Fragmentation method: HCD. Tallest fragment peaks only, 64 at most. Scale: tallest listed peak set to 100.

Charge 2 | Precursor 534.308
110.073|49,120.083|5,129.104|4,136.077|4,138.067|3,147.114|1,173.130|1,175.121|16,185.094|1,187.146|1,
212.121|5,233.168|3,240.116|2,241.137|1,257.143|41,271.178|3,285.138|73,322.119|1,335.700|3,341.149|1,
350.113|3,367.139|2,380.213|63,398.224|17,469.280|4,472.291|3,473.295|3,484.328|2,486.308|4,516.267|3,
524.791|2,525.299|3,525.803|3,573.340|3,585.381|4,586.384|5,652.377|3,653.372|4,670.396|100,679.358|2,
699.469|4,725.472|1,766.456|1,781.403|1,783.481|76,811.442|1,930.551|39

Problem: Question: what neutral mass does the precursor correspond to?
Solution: 1066.601 Da = 2 × (m/z − 1.00728).

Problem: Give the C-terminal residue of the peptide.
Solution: That is arginine (R).

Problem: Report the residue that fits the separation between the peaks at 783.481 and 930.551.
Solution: The gap amounts to 147.070; the matching residue is phenylalanine (F) at residue mass 147.068.

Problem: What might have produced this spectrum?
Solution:
  HFLPSPTLR (firm)

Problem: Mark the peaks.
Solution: 110.07 Imm-H; 120.08 Imm-F; 175.12 y1; 185.09 internal PS; 257.14 a2; 271.18 y2-NH3; 285.14 b2; 335.70 y6²⁺; 380.21 b3-H2O; 398.22 b3; 469.28 y4-NH3; 486.31 y4; 525.30 precursor-H2O²⁺; 525.80 precursor-H2O²⁺ iso1; 573.34 y5; 653.37 y6-NH3; 670.40 y6; 679.36 b6; 766.46 y7-NH3; 783.48 y7; 930.55 y8

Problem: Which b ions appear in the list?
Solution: b2, b3 and b6.

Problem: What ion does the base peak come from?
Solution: Peak m/z 670.396 -> y6: the last 6 residues (PSPTLR), charge 1+.

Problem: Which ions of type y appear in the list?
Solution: y1, y4, y5, y6, y7 and y8.

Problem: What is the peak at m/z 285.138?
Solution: The ion b2 gives the peak at m/z 285.138; it corresponds to the first 2 residues (HF), charge 1+.